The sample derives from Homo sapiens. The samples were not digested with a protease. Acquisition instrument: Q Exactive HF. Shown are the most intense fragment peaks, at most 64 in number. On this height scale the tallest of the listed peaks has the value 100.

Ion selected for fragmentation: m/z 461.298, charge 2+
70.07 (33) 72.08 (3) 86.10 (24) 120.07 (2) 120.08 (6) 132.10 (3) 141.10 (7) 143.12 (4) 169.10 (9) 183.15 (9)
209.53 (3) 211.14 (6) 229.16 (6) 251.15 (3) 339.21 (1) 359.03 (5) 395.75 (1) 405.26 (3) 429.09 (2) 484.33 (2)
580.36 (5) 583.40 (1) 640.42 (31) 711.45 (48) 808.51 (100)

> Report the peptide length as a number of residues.
Residue count: 9.

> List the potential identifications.
LPAGVRVPL (near certain, 99%)

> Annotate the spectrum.
808.51 is y8, 711.45 is y7, 70.07 is imm(P), 640.42 is y6, 86.10 is imm(L/I), 169.10 is internal-PA, 183.15 is a2, 141.10 is internal-PA-CO, 211.14 is b2, 229.16 is y2, 580.36 is internal-PAGVRV, 72.08 is imm(V), 132.10 is y1, 484.33 is y4, 583.40 is y5, 395.75 is b8²⁺, 339.21 is b4

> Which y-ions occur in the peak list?
y1, y2, y4, y5, y6, y7 and y8.

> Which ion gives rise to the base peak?
It is y8 at m/z 808.51: the last 8 residues (PAGVRVPL), charge 1+.